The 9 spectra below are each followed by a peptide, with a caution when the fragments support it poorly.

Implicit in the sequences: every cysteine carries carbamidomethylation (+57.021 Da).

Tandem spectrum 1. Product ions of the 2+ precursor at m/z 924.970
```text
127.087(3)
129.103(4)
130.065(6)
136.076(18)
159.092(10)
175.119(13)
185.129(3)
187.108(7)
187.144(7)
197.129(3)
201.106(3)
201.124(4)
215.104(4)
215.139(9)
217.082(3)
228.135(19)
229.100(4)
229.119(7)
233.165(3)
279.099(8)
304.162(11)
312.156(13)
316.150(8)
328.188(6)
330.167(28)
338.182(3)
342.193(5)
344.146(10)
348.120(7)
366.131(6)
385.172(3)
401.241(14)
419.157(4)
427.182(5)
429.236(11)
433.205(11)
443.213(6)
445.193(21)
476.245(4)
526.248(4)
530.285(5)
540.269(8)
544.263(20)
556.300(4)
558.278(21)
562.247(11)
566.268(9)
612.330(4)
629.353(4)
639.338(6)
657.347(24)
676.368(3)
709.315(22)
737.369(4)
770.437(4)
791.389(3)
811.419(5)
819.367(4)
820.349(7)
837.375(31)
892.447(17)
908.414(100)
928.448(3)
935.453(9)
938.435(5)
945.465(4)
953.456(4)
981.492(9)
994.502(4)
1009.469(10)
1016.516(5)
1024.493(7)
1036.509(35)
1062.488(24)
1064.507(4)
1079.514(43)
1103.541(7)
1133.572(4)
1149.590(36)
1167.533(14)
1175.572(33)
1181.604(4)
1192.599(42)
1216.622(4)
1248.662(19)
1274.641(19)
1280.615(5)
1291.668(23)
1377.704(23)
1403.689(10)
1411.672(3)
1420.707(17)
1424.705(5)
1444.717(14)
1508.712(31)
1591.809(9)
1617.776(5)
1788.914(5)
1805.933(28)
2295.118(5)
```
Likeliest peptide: ITDVEVLK[Carbamyl]AQFEEER (probable, 90%)
Explained intensity: 56%
Annotation:
| m/z | ion |
|---|---|
| 908.414 | y7 |
| 1079.514 | y8 |
| 1192.599 | y9 |
| 1175.572 | y9-NH3 |
| 837.375 | y6 |
| 330.167 | b3 |
| 657.347 | b6 |
| 1062.488 | y8-NH3 |
| 1291.668 | y10 |
| 709.315 | y5 |
| 558.278 | b5 |
| 445.193 | int(TDVE) |
| 1274.641 | y10-NH3 |
| 1420.707 | y11 |
| 401.241 | a4 |
| 312.156 | b3-H2O |
| 175.119 | y1 |
| 562.247 | y4 |
| 433.205 | y3 |
| 429.236 | b4 |
| 304.162 | y2 |
| 1403.689 | y11-NH3 |
| 344.146 | int(DVE) |
| 215.139 | b2 |
| 316.150 | int(TDV) |
| 187.144 | a2 |
| 229.119 | int(VE) |
| 820.349 | y6-NH3 |
| 187.108 | int(DV-CO) |
| 639.338 | b6-H2O |
| 443.213 | int(DVEV) |
| 328.188 | int(VEV) |
| 1617.776 | y13-NH3 |
| 530.285 | a5 |
| 215.104 | int(DV) |
| 819.367 | y6-H2O |
| 629.353 | a6 |
| 201.124 | int(VE-CO) |
| 770.437 | b7 |
| 217.082 | int(TD) |
| 197.129 | b2-H2O |

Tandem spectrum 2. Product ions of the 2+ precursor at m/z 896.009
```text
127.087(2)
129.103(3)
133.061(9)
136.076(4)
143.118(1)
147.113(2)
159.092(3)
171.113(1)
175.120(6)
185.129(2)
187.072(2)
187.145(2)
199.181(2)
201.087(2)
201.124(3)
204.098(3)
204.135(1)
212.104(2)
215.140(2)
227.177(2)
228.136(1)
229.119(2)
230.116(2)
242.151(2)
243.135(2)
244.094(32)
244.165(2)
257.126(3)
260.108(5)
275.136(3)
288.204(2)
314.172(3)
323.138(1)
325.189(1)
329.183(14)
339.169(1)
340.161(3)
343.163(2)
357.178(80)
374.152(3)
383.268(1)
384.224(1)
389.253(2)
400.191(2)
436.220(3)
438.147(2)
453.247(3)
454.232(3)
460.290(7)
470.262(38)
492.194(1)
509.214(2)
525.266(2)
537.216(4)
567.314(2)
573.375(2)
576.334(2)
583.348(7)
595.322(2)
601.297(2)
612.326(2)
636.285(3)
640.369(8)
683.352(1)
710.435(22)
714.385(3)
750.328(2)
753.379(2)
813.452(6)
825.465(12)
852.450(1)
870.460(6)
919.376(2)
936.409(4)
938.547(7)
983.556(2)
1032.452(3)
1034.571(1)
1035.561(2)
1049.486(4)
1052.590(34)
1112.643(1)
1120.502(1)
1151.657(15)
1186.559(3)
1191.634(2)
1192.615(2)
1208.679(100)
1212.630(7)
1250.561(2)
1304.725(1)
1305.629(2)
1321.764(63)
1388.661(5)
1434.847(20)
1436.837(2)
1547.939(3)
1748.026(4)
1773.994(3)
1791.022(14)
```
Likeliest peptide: [Carbamyl]-AELLLGVNIDHIATLR (probable, 90%)
Explained intensity: 76%
Annotation:
| m/z | ion |
|---|---|
| 1208.679 | y11 |
| 357.178 | b3 |
| 1321.764 | y12 |
| 470.262 | b4 |
| 1052.590 | y9 |
| 244.094 | b2 |
| 710.435 | y6 |
| 1434.847 | y13 |
| 1151.657 | y10 |
| 1791.022 | precursor |
| 329.183 | a3 |
| 825.465 | y7 |
| 640.369 | b6 |
| 460.290 | y4 |
| 938.547 | y8 |
| 583.348 | b5 |
| 175.120 | y1 |
| 1547.939 | y14 |
| 201.124 | int(ID-CO) |
| 215.140 | int(TL) |
| 1035.561 | y9-NH3 |
| 576.334 | y10++ |
| 573.375 | y5 |
| 389.253 | y3 |
| 187.145 | int(TL-CO) |
| 243.135 | int(EL) |
| 227.177 | int(LL) |
| 199.181 | int(LL-CO) |
| 343.163 | int(NID) |
| 288.204 | y2 |
| 229.119 | int(ID) |
| 185.129 | int(IA) |
| 384.224 | int(LGVN) |
| 383.268 | int(LLGV) |
| 143.118 | int(LG-CO) |
| 171.113 | int(LG) |
| 339.169 | b3-H2O |
| 1034.571 | y9-H2O |
| 228.136 | int(NI) |

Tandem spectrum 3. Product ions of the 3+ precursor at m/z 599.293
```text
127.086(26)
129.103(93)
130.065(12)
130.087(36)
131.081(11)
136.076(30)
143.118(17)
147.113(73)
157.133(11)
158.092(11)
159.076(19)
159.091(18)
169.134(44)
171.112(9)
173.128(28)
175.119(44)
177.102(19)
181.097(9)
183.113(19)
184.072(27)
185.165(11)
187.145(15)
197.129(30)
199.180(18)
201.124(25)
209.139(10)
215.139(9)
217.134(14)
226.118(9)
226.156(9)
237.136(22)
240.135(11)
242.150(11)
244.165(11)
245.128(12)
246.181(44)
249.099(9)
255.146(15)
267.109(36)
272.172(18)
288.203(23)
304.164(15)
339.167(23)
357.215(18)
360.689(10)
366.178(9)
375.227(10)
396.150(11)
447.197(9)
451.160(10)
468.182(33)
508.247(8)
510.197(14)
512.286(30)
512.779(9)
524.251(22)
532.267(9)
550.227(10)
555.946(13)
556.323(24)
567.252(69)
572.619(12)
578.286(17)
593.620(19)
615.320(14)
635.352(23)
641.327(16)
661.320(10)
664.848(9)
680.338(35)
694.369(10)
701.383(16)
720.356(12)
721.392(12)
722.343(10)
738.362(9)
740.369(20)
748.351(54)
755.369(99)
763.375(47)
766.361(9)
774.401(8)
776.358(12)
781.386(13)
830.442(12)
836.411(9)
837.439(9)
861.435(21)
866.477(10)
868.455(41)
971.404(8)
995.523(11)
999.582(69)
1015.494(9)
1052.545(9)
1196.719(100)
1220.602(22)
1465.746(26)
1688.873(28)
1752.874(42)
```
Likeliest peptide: [Carbamyl]-SAEHVLTM[Oxidation]LNEHEVK (favoured, 75%)
Annotation:
| m/z | ion |
|---|---|
| 755.369 | y6 |
| 129.103 | y1-H2O |
| 147.113 | y1 |
| 567.252 | b5 |
| 763.375 | b7-H2O |
| 246.181 | y2 |
| 868.455 | y7 |
| 130.087 | y1-NH3 |
| 680.338 | b6 |
| 468.182 | b4 |
| 512.286 | y4 |
| 184.072 | b2-H2O |
| 1465.746 | y12 |
| 1220.602 | b11-CH4SO |
| 593.620 | precursor-NH3+++ |
| 357.215 | y3-H2O |
| 641.327 | y5 |
| 615.320 | y10++ |
| 510.197 | int(NEHE) |
| 781.386 | b7 |
| 555.946 | y14+++ |
| 396.150 | int(EHE) |
| 375.227 | y3 |
| 532.267 | y13+++ |
| 366.178 | int(EHV) |
| 1052.545 | y9-CH4SO |
| 1015.494 | y8 |
| 664.848 | y11++ |
| 508.247 | y8++ |

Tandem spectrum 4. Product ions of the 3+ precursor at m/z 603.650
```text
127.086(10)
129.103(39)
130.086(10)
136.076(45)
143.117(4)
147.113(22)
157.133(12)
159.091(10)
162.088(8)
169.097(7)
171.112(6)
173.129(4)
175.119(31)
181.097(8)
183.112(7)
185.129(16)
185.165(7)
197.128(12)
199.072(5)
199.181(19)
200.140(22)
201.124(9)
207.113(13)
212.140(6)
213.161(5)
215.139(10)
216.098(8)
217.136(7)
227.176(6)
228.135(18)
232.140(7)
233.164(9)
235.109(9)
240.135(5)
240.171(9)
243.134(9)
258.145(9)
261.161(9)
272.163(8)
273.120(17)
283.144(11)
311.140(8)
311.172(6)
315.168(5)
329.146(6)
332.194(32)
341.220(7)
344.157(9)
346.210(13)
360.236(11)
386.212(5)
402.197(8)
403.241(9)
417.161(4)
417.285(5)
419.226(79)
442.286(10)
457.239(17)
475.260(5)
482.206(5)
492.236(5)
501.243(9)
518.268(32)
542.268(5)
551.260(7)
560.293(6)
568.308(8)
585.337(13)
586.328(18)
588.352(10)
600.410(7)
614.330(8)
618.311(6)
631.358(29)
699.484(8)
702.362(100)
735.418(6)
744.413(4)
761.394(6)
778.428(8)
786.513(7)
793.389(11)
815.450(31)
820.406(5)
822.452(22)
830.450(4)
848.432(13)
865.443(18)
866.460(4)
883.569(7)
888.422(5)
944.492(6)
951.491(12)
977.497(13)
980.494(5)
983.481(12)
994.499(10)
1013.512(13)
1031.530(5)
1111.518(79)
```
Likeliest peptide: KGMASGAVIESFLDK[Carbamyl]GR (probable, 90%)
Explained intensity: 34%
Annotation:
| m/z | ion |
|---|---|
| 702.362 | b8 |
| 518.268 | y4 |
| 815.450 | b9 |
| 175.119 | y1 |
| 631.358 | y5 |
| 865.443 | y7 |
| 228.135 | int(GAV) |
| 457.239 | b5-H2O |
| 977.497 | y8-NH3 |
| 848.432 | y7-NH3 |
| 1013.512 | b11-H2O |
| 159.091 | b3++ |
| 994.499 | y8 |
| 403.241 | y3 |
| 501.243 | y4-NH3 |
| 344.157 | int(DK[Carbamyl]G) |
| 614.330 | y5-NH3 |
| 216.098 | int(ASG) |
| 778.428 | y6 |
| 232.140 | y2 |
| 341.220 | int(GAVI) |
| 169.097 | b2-NH3 |
| 944.492 | b10 |
| 761.394 | y6-NH3 |
| 1031.530 | b11 |
| 315.168 | int(SGAV) |
| 386.212 | y3-NH3 |
| 866.460 | y7 M+1 |

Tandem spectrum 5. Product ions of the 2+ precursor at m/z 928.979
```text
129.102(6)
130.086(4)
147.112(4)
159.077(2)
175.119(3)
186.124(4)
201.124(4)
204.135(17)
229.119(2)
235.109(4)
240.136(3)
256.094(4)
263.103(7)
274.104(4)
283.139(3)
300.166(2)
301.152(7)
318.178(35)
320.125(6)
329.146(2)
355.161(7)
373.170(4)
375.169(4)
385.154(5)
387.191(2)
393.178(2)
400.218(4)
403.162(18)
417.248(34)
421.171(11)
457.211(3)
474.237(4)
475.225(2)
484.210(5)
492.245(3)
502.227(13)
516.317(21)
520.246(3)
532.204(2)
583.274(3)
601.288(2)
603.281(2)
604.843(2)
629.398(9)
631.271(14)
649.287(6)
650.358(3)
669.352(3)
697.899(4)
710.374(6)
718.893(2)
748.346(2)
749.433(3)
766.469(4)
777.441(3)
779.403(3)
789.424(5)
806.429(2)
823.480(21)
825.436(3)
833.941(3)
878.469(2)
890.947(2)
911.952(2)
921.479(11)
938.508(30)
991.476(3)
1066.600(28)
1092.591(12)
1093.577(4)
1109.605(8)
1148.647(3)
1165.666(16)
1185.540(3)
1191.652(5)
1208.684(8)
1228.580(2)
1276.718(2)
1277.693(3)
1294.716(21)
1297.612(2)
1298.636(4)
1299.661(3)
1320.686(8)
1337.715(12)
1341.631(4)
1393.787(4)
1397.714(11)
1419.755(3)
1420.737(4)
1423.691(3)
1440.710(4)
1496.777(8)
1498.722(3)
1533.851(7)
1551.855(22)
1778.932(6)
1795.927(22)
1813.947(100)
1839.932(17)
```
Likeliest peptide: FDGTVEVK[Carbamyl]DGHLVVNGK (probable, 90%)
Explained intensity: 54%
Annotation:
| m/z | ion |
|---|---|
| 318.178 | y3 |
| 417.248 | y4 |
| 938.508 | y9 |
| 823.480 | y8 |
| 516.317 | y5 |
| 403.162 | b4-H2O |
| 204.135 | y2 |
| 631.271 | b6-H2O |
| 502.227 | b5-H2O |
| 1337.715 | y12 |
| 1092.591 | y10-NH3 |
| 421.171 | b4 |
| 921.479 | y9-NH3 |
| 629.398 | y6 |
| 1208.684 | y11 |
| 1109.605 | y10 |
| 1320.686 | y12-NH3 |
| 301.152 | y3-NH3 |
| 263.103 | b2 |
| 320.125 | b3 |
| 129.102 | y1-H2O |
| 710.374 | y13-NH3++ |
| 649.287 | b6 |
| 789.424 | y15-NH3++ |
| 1191.652 | y11-NH3 |
| 256.094 | int(DGT-H2O) |
| 766.469 | y7 |
| 274.104 | int(DGT) |
| 201.124 | int(TV) |
| 1093.577 | y10-NH3 M+1 |
| 147.112 | y1 |
| 235.109 | a2 |
| 1440.710 | b13 |
| 186.124 | y2-H2O |
| 400.218 | y4-NH3 |
| 1341.631 | b12 |
| 130.086 | y1-NH3 |
| 373.170 | int(DGTV) |
| 1420.737 | y13-NH3 M+1 |
| 749.433 | y7-NH3 |
| 1419.755 | y13-NH3 |
| 520.246 | b5 |
| 492.245 | a5 |
| 1423.691 | b13-NH3 |
| 669.352 | y12++ |
| 718.893 | y13++ |
| 393.178 | a4 |
| 387.191 | int(GTVE) |
| 604.843 | y11++ |
| 748.346 | b7 |
| 229.119 | int(VE) |
| 300.166 | y3-H2O |
| 159.077 | int(GT) |
| 1228.580 | b11 |

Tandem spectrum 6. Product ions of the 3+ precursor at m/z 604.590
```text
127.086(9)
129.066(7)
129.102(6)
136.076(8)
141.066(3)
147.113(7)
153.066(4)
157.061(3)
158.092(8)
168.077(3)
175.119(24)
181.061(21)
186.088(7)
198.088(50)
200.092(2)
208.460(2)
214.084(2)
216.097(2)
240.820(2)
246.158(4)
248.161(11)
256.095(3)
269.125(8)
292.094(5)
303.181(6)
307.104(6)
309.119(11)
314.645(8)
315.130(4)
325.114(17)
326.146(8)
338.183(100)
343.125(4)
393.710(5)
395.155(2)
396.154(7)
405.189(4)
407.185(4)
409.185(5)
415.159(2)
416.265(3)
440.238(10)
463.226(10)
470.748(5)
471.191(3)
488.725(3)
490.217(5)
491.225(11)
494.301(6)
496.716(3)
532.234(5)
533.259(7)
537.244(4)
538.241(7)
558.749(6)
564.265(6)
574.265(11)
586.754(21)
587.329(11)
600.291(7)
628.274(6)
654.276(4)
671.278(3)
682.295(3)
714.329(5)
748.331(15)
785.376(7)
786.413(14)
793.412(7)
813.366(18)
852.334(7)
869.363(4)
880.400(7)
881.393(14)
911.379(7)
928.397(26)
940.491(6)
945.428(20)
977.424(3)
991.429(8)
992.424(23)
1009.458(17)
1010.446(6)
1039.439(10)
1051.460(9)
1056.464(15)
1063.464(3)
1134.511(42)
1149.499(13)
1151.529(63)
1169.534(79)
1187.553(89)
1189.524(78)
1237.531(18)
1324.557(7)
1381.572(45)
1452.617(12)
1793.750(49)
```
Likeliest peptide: QGSSAGSSSSYGQHGS[Formyl]GSR (uncertain, 45%); or QGSSAGSSSSYGQHGSGS[Formyl]R (uncertain, 45%)
Annotation, taking the likeliest candidate:
| m/z | ion |
|---|---|
| 1381.572 | y14 |
| 175.119 | y1 |
| 1237.531 | y12 |
| 813.366 | y8 |
| 1452.617 | y15 |
| 491.225 | y5 |
| 136.076 | imm(Y) |
| 158.092 | a2 |
| 314.645 | y6++ |
| 1324.557 | y13 |
| 186.088 | b2 |
| 628.274 | y6 |
| 532.234 | y10++ |
| 407.185 | y8++ |
| 343.125 | b4-NH3 |
| 654.276 | y13-NH3++ |
| 471.191 | b6-NH3 |
| 488.725 | y9++ |
| 682.295 | y14-H2O++ |
| 168.077 | b2-H2O |
| 1063.464 | y10 |
| 256.095 | b3-NH3 |

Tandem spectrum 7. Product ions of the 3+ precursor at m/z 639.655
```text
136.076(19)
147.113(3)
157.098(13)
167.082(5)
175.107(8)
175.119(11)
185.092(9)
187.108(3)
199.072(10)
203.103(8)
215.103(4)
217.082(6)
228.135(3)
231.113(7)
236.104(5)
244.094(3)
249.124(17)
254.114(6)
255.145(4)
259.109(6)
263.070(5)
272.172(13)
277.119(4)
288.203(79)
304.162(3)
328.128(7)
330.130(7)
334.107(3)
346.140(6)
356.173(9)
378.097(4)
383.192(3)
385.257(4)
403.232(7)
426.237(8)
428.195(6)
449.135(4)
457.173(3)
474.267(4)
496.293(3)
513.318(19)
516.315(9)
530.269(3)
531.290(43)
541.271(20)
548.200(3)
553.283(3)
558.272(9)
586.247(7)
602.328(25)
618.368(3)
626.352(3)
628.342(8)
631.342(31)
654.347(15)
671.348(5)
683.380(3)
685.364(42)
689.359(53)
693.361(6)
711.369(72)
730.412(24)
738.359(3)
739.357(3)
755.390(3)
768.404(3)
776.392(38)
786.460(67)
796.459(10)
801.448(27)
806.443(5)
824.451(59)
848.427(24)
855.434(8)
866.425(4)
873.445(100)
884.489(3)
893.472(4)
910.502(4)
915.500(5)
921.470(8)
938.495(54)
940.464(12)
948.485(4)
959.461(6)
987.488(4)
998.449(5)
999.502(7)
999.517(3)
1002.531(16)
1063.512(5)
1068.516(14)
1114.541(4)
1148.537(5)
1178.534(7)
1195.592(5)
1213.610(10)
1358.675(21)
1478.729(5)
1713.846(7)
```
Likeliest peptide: TTFAHPLGDQYGDQLPR at M+1 (probable, 90%)
Explained intensity: 20%
Annotation:
| m/z | ion |
|---|---|
| 685.364 | y6 |
| 848.427 | y7 |
| 1358.675 | y12 |
| 513.318 | y4 |
| 136.076 | imm(Y) |
| 1068.516 | b10 |
| 272.172 | y2 |
| 940.464 | b9 |
| 175.119 | y1 |
| 356.173 | int(FAH) |
| 185.092 | b2-H2O |
| 558.272 | b5 |
| 175.107 | a2 |
| 628.342 | y5 |
| 203.103 | b2 |
| 1713.846 | y15 |
| 959.461 | y8-NH3 |
| 1148.537 | y10 |
| 255.145 | y2-NH3 |
| 385.257 | y3 |
| 530.269 | a5 |
| 768.404 | b7 |
| 739.357 | y13-H2O++ |
| 383.192 | int(PLGD) |
| 496.293 | y4-NH3 |

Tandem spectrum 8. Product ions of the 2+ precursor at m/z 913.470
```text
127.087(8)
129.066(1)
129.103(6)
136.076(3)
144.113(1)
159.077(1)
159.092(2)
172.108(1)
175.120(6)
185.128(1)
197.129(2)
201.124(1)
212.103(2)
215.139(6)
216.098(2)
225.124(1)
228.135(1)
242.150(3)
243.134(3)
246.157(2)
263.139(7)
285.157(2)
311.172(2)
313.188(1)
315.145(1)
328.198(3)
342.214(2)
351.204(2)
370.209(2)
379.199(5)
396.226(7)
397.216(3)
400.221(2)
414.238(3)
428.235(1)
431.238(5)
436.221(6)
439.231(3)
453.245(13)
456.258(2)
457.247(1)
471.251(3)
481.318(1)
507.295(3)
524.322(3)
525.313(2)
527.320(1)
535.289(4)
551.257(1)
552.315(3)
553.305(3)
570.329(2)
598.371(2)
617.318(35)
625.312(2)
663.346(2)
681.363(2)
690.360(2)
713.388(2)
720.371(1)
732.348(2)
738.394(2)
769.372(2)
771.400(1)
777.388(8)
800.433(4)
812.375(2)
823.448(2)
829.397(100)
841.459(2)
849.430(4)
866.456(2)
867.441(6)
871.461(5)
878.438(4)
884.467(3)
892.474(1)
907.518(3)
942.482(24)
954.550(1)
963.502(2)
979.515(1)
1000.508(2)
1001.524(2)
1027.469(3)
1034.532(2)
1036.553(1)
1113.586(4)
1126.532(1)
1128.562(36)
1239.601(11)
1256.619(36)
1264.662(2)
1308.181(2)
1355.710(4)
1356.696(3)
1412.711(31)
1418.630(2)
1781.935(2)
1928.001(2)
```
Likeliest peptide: EIK[Carbamyl]GVQWIPDWGQAR (probable, 90%)
Explained intensity: 68%
Annotation:
| m/z | ion |
|---|---|
| 829.397 | y7 |
| 1256.619 | y10 |
| 1128.562 | y9 |
| 617.318 | y5 |
| 1412.711 | y12 |
| 942.482 | y8 |
| 453.245 | b4-H2O |
| 1239.601 | y10-NH3 |
| 396.226 | b3-H2O |
| 867.441 | b7-NH3 |
| 175.120 | y1 |
| 215.139 | a2 |
| 431.238 | y4 |
| 552.315 | b5-H2O |
| 414.238 | b3 |
| 328.198 | int(K[Carbamyl]GV) |
| 553.305 | b5-NH3 |
| 884.467 | b7 |
| 243.134 | b2 |
| 285.157 | int(GVQ) |
| 456.258 | int(K[Carbamyl]GVQ) |
| 732.348 | y6 |
| 159.092 | imm(W) |
| 570.329 | b5 |
| 866.456 | b7-H2O |
| 681.363 | b6-NH3 |
| 246.157 | y2 |
| 342.214 | int(IK[Carbamyl]G) |
| 812.375 | y7-NH3 |
| 428.235 | int(QWI) |
| 225.124 | b2-H2O |
| 315.145 | int(QW) |
| 228.135 | int(VQ) |

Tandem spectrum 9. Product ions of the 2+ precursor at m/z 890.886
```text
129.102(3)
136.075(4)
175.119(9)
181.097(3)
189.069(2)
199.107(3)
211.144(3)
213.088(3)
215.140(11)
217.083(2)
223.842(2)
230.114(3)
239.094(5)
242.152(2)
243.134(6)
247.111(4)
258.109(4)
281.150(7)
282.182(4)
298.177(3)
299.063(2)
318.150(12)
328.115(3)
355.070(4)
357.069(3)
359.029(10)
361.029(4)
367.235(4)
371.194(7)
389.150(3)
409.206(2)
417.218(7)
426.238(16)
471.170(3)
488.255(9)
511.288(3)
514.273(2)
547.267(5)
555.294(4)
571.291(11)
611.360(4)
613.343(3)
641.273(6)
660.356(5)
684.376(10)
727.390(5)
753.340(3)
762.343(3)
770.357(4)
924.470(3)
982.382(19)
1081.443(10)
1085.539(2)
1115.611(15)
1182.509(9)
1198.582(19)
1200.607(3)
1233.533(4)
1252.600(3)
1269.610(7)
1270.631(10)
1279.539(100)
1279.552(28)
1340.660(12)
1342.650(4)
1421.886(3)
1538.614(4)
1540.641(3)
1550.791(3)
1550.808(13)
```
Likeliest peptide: IEAGMPTVCSES[Formyl]CVGR (outside chance, 20%); or IEAGMPTVCS[Formyl]ESCVGR (outside chance, 20%)
Annotation, taking the likeliest candidate:
| m/z | ion |
|---|---|
| 1279.539 | y11 |
| 982.382 | y8 |
| 215.140 | a2 |
| 1081.443 | y9 |
| 175.119 | y1 |
| 1182.509 | y10 |
| 371.194 | b4 |
| 243.134 | b2 |
| 1538.614 | y14 |
| 258.109 | int(EAG) |
| 298.177 | int(PTV) |
| 389.150 | int(EAGM) |

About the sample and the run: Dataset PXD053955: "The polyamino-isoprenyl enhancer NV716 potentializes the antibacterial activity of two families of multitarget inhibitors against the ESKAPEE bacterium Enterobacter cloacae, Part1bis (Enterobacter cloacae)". The sample under study is from Enterobacter cloacae. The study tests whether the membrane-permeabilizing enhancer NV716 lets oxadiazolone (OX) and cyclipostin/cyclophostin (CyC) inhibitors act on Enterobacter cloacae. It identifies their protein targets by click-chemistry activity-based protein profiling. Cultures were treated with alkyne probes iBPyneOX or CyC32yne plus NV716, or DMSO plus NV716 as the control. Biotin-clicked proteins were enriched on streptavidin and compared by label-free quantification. Cells treated overnight with probe plus NV716 were bead-lysed, clicked to desthiobiotin-PEG3-azide and enriched on streptavidin. Proteins ran briefly into a NuPAGE gel and were trypsin digested. LC-MS/MS ran on a Q Exactive Plus with HCD, label-free quantification. Digestion was done with trypsin. Spectra from Q Exactive Plus. Processing: isotope clusters collapsed and converted to charge 1; other peaks left as measured.